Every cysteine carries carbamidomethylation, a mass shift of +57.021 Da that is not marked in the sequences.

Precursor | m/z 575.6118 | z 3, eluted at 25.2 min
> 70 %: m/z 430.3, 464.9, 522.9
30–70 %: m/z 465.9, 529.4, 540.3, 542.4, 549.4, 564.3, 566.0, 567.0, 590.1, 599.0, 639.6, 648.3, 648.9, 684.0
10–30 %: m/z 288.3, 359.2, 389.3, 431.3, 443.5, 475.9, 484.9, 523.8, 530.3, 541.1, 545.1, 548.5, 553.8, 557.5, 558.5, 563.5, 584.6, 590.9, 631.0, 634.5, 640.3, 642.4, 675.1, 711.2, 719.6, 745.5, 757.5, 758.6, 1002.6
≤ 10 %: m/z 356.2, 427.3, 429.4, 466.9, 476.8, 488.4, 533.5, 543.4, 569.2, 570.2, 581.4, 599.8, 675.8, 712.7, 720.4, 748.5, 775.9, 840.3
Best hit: AEHSDGNEQDLVAALR, very high
PTMs: none | Monoisotopic mass: 1723.8125 Da | Mass error: +0.6 ppm | Matched intensity: 44% | Bond coverage: 10 of 15 | Neutral mass: 1723.814 Da | Order taken from the database: A1-D5, G6-N7
Ion assignments: 430.3 y4+; 599.0 b11++; 529.4 y5+; 648.3 b12++; 542.4 b10++; 684.0 b13++; 540.3 b5+; 359.2 y3+; 484.9 b9++; 719.6 b14++; 530.3 y5+ M+1; 757.5 y7+; 431.3 y4+ M+1; 642.4 y6+; 288.3 y2+; 475.9 b9-H2O++; 443.5 y8++; 758.6 y7+ M+1; 775.9 b15++; 569.2 a6+; 356.2 b7++; 840.3 b8+

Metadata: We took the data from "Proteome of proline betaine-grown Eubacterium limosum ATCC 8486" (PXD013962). The sample analysed here came from Eubacterium limosum. Conditions of this sample: strain: ATCC 8486; material: cells; medium: defined medium with 50 mM proline betaine; treatment: growth substrate proline betaine. Digestion: trypsin. Acquired on Orbitrap Fusion. MS2 resolution: low (0.5 m/z tolerance).